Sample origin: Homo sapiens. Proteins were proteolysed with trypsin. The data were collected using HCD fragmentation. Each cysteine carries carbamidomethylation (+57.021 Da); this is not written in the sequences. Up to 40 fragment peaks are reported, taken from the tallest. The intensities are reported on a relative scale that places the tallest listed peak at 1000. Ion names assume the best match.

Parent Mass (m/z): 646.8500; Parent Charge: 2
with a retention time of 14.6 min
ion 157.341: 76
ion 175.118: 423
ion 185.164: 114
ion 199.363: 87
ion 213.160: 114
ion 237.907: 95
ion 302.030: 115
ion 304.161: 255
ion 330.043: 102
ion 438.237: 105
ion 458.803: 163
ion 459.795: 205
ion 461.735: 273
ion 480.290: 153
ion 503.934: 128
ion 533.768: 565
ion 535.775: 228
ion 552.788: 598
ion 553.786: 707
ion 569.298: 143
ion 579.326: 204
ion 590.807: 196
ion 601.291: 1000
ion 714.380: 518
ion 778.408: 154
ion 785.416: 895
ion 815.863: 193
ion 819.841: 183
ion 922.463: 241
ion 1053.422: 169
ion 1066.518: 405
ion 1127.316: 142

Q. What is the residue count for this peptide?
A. Residues: 12.

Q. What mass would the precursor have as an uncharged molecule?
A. That works out to 1291.685 Da: (m/z − 1.00728) × 2.

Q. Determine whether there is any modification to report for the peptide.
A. Yes, this peptide has deamidation on Q11.

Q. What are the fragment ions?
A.
m/z 601.291: y5
m/z 785.416: y7
m/z 533.768: y10++
m/z 714.380: y6
m/z 175.118: y1
m/z 1066.518: y10
m/z 461.735: y8++
m/z 304.161: y2
m/z 922.463: y8
m/z 579.326: b6

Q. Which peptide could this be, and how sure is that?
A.
1) LLGSHALPAEQ[+0.9840]R [0.99]

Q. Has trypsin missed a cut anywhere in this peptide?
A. None present.